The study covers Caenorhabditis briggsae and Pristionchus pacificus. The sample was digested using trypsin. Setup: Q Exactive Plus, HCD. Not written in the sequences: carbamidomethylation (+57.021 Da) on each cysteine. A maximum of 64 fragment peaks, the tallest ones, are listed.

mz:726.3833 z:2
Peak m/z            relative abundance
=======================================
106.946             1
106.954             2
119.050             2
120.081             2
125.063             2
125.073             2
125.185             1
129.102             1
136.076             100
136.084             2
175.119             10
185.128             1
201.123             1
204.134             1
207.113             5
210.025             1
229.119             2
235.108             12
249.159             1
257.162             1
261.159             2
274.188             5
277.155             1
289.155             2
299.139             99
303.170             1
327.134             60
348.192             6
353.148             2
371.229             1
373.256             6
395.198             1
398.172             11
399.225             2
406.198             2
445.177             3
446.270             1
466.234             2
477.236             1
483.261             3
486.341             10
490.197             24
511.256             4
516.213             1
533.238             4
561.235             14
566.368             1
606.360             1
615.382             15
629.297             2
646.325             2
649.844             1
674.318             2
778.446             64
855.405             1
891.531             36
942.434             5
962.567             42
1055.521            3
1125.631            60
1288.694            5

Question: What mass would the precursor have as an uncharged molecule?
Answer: Subtract 1.00728 from the m/z and multiply the result by 2: 1450.752 Da.

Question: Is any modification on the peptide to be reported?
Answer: None to report.

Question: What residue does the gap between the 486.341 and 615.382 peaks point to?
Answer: The peaks are 129.041 apart, matching glutamate (E) with residue mass 129.043.

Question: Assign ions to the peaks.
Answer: [(175.119, "y1 +R"), (274.188, "y2 +V"), (373.256, "y3 +V"), (486.341, "y4 +I"), (615.382, "y5 +E"), (778.446, "y6 +Y"), (891.531, "y7 +I"), (446.270, "y7++"), (962.567, "y8 +A"), (1125.631, "y9 +Y"), (1288.694, "y10 +Y"), (327.134, "b2 +YY"), (490.197, "b3 +Y"), (561.235, "b4 +A"), (674.318, "b5 +I"), (257.162, "y2-NH3"), (299.139, "a2"), (533.238, "a4"), (646.325, "a5"), (185.128, "internal-AI"), (207.113, "internal-YA-CO"), (235.108, "internal-YA"), (249.159, "internal-IY-CO"), (277.155, "internal-IY"), (348.192, "internal-YAI"), (398.172, "internal-YYA"), (406.198, "internal-IYE"), (477.236, "internal-AIYE"), (511.256, "internal-YYAI"), (136.076, "immonium Y")]

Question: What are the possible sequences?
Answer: YYYAIYEIVVR
Certainty: almost certain, 99%

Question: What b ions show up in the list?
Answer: b2, b3, b4 and b5.